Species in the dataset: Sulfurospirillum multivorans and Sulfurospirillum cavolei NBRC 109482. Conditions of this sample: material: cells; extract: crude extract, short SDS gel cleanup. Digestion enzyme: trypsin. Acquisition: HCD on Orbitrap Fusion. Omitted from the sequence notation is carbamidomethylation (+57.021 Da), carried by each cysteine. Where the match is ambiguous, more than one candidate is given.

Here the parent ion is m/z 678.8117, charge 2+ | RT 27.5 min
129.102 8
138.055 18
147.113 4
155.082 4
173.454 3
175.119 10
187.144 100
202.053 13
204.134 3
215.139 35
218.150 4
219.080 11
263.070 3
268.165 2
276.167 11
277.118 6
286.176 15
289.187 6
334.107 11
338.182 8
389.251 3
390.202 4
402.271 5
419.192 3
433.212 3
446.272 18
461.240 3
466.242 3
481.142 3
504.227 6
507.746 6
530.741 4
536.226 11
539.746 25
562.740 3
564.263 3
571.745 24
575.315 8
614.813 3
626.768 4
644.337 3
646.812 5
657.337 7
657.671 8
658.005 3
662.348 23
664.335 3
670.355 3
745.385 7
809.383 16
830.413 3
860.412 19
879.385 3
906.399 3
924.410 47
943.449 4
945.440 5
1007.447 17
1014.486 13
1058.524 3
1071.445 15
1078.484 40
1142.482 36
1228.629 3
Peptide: TIAM[Oxidation]DM[Oxidation]SEGLTR
Confidence: 99%
PTMs: oxidation on M4 and oxidation on M6
Matched intensity: 75%
Bond coverage: 10 of 11
Neutral mass: 1355.609 Da
Order taken from the database: T1-I2
Identified fragments:
ion	m/z
y1	175.119
a2	187.144
b2	215.139
int(AM[Oxidation])	219.080
int(M[Oxidation]D)	263.070
b3-H2O	268.165
y2	276.167
b3	286.176
int(AM[Oxidation]D)	334.107
y3	389.251
b4	433.212
y4	446.272
int(AM[Oxidation]DM[Oxidation])	481.142
y9-CH4SO++	504.227
y9++	536.226
y10-CH4SO++	539.746
y10-H2O++	562.740
y10++	571.745
y5	575.315
y6-H2O	644.337
p-CH4SO++	646.812
y6	662.348
y7-CH4SO	745.385
y7	809.383
y8-CH4SO	860.412
y8-H2O	906.399
y8	924.410
y9-CH4SO	1007.447
y9	1071.445
y10-CH4SO	1078.484
y10	1142.482